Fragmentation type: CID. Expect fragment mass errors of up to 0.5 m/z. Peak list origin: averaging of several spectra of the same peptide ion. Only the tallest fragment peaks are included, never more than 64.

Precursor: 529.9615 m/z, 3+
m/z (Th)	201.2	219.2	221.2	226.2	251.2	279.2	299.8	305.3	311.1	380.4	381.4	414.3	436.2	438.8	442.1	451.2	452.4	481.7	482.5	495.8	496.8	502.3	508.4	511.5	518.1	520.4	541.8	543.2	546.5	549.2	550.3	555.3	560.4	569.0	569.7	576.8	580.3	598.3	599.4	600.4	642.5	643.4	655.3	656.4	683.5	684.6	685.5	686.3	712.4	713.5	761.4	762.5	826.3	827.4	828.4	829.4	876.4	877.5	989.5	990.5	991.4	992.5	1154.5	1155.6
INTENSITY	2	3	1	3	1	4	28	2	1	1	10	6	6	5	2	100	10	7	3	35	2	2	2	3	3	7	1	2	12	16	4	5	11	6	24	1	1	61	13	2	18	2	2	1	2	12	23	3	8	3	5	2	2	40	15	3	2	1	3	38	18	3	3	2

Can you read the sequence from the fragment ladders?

With a charge of 3+, the precursor at m/z 529.9615 amounts to 1586.863 Da as a neutral molecule.

y ladder from the C-terminus, baseline water + proton = 19.018:
y1 451.2: +432.2 = K(+304.21)
y2 598.3: +147.1 = F
y3 761.4: +163.1 = Y
y4 876.4: +115.0 = D
Subtract the last y ion from the whole peptide (MH+): 711.5 = a gap that this step does not resolve

b ions, from the N-terminus, starting at a proton (1.007):
b1 436.2: +435.2 = M with the terminal +304.21
b2 549.2: +113.0 = L/I
b3 712.4: +163.2 = Y
b4 827.4: +115.0 = D
b5 990.5: +163.1 = Y
What is left from the last b ion to MH+ less water: 579.4 = a gap, perhaps F + K(+304.21), or K(+304.21) + M(+15.99)

The spectrum matches (itraq8)-MLYDYFK(itraq8), whose calculated mass is 1586.863 Da. The steps do not tell L from I, so the letters chosen there are not shown by the ladders.

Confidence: 0.99
Peak assignments: 226.2 [y1++] | 299.8 [y2++] | 381.4 [y3++] | 414.3 [b4++] | 436.2 [b1] | 438.8 [y4++] | 451.2 [y1] | 452.4 [y1 isotope] | 495.8 [b5++] | 520.4 [y5++] | 549.2 [b2] | 550.3 [b2 isotope] | 560.4 [b6-H2O++] | 569.7 [b6++] | 598.3 [y2] | 599.4 [y2 isotope] | 712.4 [b3] | 713.5 [b3 isotope] | 761.4 [y3] | 762.5 [y3 isotope] | 827.4 [b4] | 828.4 [b4 isotope] | 876.4 [y4] | 877.5 [y4 isotope] | 990.5 [b5] | 991.4 [b5 isotope]